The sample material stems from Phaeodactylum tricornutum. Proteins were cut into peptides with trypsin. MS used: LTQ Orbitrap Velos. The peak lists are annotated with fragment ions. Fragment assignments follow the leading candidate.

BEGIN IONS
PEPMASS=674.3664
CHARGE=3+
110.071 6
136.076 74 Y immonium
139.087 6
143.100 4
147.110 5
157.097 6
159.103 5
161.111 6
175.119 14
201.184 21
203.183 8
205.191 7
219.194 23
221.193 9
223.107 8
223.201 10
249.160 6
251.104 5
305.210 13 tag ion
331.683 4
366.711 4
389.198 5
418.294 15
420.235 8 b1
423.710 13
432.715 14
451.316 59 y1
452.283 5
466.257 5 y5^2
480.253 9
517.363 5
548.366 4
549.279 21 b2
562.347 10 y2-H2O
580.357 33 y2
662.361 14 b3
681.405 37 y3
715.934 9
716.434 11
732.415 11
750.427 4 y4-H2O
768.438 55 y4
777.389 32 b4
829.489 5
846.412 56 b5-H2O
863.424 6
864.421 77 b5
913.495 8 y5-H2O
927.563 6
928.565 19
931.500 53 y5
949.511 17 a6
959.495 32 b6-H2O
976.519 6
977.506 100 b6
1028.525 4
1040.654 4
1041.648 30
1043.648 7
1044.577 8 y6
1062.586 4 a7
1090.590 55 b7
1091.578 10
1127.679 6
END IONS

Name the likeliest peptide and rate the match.
(itraq8)-N(deam)EIDSLIYSTEK(itraq8)
Reliability: almost certain, 99%

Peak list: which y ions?
y1, y2, y3, y4, y5 and y6.

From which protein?
Molecular chaperone DnaK (PTTT1_LOCUS3338, A0A8J9T522), residues 216 to 227.

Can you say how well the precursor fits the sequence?
Calculated m/z: 674.3681; error: -2.6 ppm.